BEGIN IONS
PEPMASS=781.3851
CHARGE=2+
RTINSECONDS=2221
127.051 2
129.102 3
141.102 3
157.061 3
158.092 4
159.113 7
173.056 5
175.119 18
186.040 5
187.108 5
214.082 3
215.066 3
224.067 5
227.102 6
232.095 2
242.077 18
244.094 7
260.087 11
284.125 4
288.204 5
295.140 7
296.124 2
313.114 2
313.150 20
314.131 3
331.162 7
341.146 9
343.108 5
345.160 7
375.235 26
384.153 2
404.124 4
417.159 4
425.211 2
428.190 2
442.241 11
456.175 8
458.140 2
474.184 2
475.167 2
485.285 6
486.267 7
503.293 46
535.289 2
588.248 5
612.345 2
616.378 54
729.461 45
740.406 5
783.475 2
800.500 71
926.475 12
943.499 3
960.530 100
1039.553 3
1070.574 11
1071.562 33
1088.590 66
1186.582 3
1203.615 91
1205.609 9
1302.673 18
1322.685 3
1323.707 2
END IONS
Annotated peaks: 175.119 (y1 +R), 288.204 (y2 +I), 375.235 (y3 +S), 503.293 (y4 +Q), 616.378 (y5 +I), 729.461 (y6 +L), 800.500 (y7 +A), 960.530 (y8 +C[+57.0215]), 1088.590 (y9 +Q), 1203.615 (y10 +D), 1302.673 (y11 +V), 173.056 (b2 +GD), 260.087 (b3 +S), 474.184 (b5 +VD), 158.092 (y1-17), 485.285 (y4-18), 486.267 (y4-17), 783.475 (y7-17), 943.499 (y8-17), 1070.574 (y9-18), 1071.562 (y9-17), 1186.582 (y10-17), 242.077 (b3-18), 341.146 (b4-18), 456.175 (b5-18), 232.095 (a3), 159.113 (int. SV-28), 187.108 (int. SV), 244.094 (int. DQ), 345.160 (int. C[+57.0215]AL), 404.124 (int. DQC[+57.0215]), 417.159 (int. DSVD)
Candidate sequences:
* GDSVDQC[+57.0215]ALIQSIR - 99%
Chemical formula: C63H108N20O24S; Calculated mass: 1560.7566 Da; Error: -0.6 ppm; Share of listed intensity explained: 83%; Protein: Collagen alpha-3(VI) chain (Col6a3, E9PWQ3); Protein positions: 2368-2381; Observed mass: 1560.756 Da; Residues whose order the peaks leave open: G1-D2

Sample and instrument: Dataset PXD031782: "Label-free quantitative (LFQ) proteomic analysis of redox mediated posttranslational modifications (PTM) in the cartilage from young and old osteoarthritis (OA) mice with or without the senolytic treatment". Derived from Mus musculus. Proteins were subjected to digestion with trypsin. Spectra were acquired on Q Exactive HF.